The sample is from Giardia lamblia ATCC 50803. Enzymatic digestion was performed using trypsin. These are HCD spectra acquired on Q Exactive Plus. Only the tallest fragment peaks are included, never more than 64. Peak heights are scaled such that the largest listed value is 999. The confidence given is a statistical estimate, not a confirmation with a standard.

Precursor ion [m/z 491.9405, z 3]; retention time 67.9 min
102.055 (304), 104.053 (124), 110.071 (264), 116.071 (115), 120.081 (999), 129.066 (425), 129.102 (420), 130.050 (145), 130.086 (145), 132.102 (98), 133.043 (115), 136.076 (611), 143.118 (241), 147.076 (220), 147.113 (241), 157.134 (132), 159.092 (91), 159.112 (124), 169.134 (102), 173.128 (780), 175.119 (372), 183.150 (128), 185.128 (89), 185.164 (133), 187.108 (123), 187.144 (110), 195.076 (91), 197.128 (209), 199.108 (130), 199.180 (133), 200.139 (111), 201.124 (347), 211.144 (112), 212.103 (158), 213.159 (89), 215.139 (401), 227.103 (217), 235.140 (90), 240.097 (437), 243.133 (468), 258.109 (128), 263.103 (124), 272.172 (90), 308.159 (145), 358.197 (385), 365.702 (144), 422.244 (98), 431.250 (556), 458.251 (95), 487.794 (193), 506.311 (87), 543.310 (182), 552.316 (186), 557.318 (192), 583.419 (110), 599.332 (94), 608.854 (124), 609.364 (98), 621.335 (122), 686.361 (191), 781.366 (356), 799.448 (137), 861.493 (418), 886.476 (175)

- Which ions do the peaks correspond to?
  431.250 (y7^2+); 243.133 (y2-H2O); 240.097 (b2-H2O); 861.493 (y7); 358.197 (y3); 102.055 (a1); 110.071 (imm(H)); 487.794 (y8^2+); 552.316 (y9^2+); 543.310 (y9-H2O^2+); 258.109 (b2); 608.854 (y10^2+); 422.244 (y7-H2O^2+); 132.102 (y1)

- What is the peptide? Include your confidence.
  EQIELPLRHPEL
Match confidence: 0.99

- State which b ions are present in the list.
  b2.

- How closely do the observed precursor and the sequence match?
  The mass error is +0.6 ppm, as the calculated m/z is 491.9402.

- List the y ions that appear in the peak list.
  y1, y3, y7, y8, y9 and y10.

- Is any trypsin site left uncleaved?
  1 missed: after R8.